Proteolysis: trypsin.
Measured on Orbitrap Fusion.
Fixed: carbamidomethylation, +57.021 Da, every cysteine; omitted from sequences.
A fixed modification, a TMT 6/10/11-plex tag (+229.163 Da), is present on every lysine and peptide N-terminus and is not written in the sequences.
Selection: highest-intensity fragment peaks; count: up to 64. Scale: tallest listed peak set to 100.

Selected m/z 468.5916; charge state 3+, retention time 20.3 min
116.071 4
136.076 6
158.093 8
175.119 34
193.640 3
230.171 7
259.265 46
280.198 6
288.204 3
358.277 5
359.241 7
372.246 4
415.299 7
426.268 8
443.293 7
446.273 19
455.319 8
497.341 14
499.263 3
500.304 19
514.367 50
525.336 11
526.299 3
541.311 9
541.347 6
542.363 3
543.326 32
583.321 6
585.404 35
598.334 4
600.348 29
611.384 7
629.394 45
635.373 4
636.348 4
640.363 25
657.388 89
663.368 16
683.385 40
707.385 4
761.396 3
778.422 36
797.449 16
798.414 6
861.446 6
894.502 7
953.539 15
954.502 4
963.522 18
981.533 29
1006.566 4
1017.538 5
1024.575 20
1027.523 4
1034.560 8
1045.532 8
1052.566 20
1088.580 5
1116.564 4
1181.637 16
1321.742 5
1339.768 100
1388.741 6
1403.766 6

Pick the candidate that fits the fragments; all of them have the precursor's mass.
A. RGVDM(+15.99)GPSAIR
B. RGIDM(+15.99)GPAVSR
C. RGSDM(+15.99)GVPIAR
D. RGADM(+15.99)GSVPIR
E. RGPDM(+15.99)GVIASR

A fits best.

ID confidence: 0.99
Fragment annotation:
* 158.093 = y1-NH3
* 175.119 = y1
* 193.640 = b1 2+
* 230.171 = whole tag
* 288.204 = y2
* 358.277 = a1
* 359.241 = y3
* 415.299 = a2
* 426.268 = b2-NH3
* 443.293 = b2
* 446.273 = y4
* 514.367 = a3
* 525.336 = b3-NH3
* 526.299 = y5-NH3
* 542.363 = b3
* 543.326 = y5
* 583.321 = y6-NH3
* 600.348 = y6
* 629.394 = a4
* 640.363 = b4-NH3
* 657.388 = b4
* 683.385 = y7-CH4SO
* 797.449 = b6-CH4SO
* 798.414 = y8-CH4SO
* 861.446 = b6
* 894.502 = b7-CH4SO
* 954.502 = y10-CH4SO
* 981.533 = b8-CH4SO
* 1017.538 = a8
* 1027.523 = b8-H2O
* 1045.532 = b8
* 1052.566 = b9-CH4SO
* 1088.580 = a9
* 1116.564 = b9
* 1403.766 = parent